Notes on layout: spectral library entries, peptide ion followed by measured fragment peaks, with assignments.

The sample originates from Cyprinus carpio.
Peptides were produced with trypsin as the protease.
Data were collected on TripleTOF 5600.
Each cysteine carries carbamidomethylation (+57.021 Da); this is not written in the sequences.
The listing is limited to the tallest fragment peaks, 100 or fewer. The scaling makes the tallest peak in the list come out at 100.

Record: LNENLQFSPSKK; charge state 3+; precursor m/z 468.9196
110.073(14)
121.081(14)
129.103(47) (y1-H2O)
130.096(18)
136.074(32)
147.115(14) (y1)
157.133(14)
175.117(33)
183.113(14)
200.634(14)
202.081(14)
211.108(19) (b2-NH3)
213.088(14)
244.079(18)
245.094(19)
249.121(23)
304.126(37)
313.176(31)
409.176(18)
411.244(18)
434.199(19)
441.268(23)
443.247(23)
454.182(26)
459.294(86) (y4)
460.287(56)
471.222(37) (b4)
546.313(69)
567.280(19) (b5-NH3)
580.309(28) (y10-H2O 2+)
584.298(33) (b5)
589.312(61) (y10 2+)
637.831(18) (y11-NH3 2+)
646.336(23) (y11 2+)
668.332(19)
675.375(19) (y6-H2O)
693.390(76) (y6)
694.376(20)
694.422(23)
721.370(14)
736.389(100)
744.464(14)
752.391(19)
787.421(14)
797.364(14)
804.418(42) (y7-NH3)
816.435(18)
821.463(37) (y7)
824.436(14)
850.424(10)
917.454(9)
934.513(9)
935.533(9)
943.535(9)
978.480(9)
987.481(9)
1231.435(5)
1394.754(5)
1419.615(5)
1430.815(5)
1526.568(5)
ID confidence: confident, 99%